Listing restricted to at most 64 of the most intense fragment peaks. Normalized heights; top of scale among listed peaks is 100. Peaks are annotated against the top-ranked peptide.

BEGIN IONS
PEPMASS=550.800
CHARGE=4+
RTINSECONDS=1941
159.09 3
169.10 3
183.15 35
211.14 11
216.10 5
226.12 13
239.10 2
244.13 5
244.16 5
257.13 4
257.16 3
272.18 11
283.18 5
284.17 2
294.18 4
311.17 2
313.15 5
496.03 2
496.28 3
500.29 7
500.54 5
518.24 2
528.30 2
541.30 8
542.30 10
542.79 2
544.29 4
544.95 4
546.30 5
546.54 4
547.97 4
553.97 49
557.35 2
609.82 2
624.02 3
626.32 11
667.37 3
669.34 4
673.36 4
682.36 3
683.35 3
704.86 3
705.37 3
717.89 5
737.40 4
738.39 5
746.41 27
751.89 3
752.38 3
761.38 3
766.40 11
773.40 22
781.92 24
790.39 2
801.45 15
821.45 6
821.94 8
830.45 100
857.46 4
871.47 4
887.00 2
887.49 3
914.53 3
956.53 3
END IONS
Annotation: {"667.37": "y12^2+", "717.89": "y13^2+", "746.41": "y14^2+", "781.92": "y15^2+", "830.45": "y16^2+", "553.97": "y16^3+", "887.00": "y17^2+", "624.02": "y18^3+", "500.29": "y19^4+", "541.30": "b5", "766.40": "b8", "737.40": "y14-18^2+", "821.45": "y16-18^2+", "821.94": "y16-17^2+", "313.15": "b3-18", "546.30": "parent-18^4+", "546.54": "parent-17^4+", "169.10": "PA internal", "183.15": "PI-28 internal", "211.14": "PI internal", "216.10": "NT internal", "226.12": "PAG internal", "244.13": "DK internal", "500.54": "y19^4+ M+1"}
Suggested sequence: SDKPIPAGTARPNTFLRGSSK - 90%
Elemental formula: C95H158N30O30
Explained intensity: 66%
Protein: Eukaryotic translation initiation factor 4 gamma 3 (Eif4g3, Q80XI3)
Protein's organism: Mus musculus
Observed mass: 2199.171 Da
Residues the ladder does not order: S1-D2, A10-K21

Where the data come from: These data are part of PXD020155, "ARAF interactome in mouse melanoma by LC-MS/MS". The sample analysed here came from Mus musculus. The peptides result from digestion with trypsin. Note that the data were acquired on Q Exactive HF-X with HCD fragmentation.